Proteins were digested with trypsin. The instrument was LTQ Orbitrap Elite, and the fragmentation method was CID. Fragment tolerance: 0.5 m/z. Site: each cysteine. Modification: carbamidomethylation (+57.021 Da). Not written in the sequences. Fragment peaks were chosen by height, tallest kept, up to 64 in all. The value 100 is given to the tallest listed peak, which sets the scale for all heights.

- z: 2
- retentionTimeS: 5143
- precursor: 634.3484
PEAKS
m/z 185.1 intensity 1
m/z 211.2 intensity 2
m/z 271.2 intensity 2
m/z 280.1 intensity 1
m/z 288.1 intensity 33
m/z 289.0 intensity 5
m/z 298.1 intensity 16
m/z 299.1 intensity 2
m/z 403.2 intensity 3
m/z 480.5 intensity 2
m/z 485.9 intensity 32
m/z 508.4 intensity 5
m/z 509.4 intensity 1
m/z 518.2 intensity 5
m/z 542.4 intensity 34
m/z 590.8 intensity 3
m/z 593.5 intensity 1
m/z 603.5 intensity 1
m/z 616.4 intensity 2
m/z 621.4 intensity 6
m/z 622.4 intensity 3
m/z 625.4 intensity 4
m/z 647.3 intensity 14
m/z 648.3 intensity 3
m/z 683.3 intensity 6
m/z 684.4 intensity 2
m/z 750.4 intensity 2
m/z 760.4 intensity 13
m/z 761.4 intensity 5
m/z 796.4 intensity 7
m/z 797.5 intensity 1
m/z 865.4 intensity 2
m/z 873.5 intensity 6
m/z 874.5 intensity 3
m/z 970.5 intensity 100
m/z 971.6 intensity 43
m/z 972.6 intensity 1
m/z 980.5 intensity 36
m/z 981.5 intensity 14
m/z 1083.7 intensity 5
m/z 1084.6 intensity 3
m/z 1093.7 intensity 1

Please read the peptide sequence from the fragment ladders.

The neutral mass calculated from the precursor m/z 634.3484 and charge 2+ is 1266.682 Da.

y series, reading in from the C-terminus, initial value water plus a proton (19.018):
y2 288.1: +269.1 = maybe L/I + R; order not shown
y3 403.2: +115.1 = D
y4 518.2: +115.0 = D
y5 647.3: +129.1 = E
y6 760.4: +113.1 = L/I
y7 873.5: +113.1 = L/I
y8 970.5: +97.0 = P
y9 1083.7: +113.2 = L/I
Going from the last y ion to the whole peptide (MH+): 184.0 = maybe A + L/I, or P + S; order not shown

Starting from a proton (1.007), the b series reads from the N-terminus:
b 298.1: +297.1 = maybe C(+57.02) + H; order not shown
b 508.4: +210.3 = maybe L/I + P; order not shown
b 621.4: +113.0 = L/I
b 750.4: +129.0 = E
b 980.5: +230.1 = maybe D + D, or E + T, or M + V; order not shown
MH+ minus water minus the last b ion: 269.2 = maybe L/I + R; order not shown

Sequence with mass gaps: [gap 184.0]LPLLEDD[gap 269.1]. Mass does not tell L from I, so L stands for either.

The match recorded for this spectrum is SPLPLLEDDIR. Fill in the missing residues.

184.0 = SP (calculated 184.085)
269.1 = IR (calculated 269.185)
The whole peptide comes to 1266.682 Da, against 1266.682 measured.

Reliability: 99%
Ion assignments: 970.5 -> y8+ | 971.6 -> y8+ isotope | 980.5 -> b9+ | 542.4 -> y9++ | 288.1 -> y2+ | 485.9 -> y8++ | 298.1 -> b3+ | 647.3 -> y5+ | 981.5 -> b9+ isotope | 760.4 -> y6+ | 621.4 -> b6+ | 873.5 -> y7+ | 1083.7 -> y9+ | 761.4 -> y6+ isotope | 508.4 -> b5+ | 518.2 -> y4+ | 625.4 -> prec-H2O++ | 403.2 -> y3+ | 1084.6 -> y9+ isotope | 622.4 -> b6+ isotope | 874.5 -> y7+ isotope | 648.3 -> y5+ isotope | 590.8 -> y10++ | 750.4 -> b7+ | 280.1 -> b3-H2O+ | 509.4 -> b5+ isotope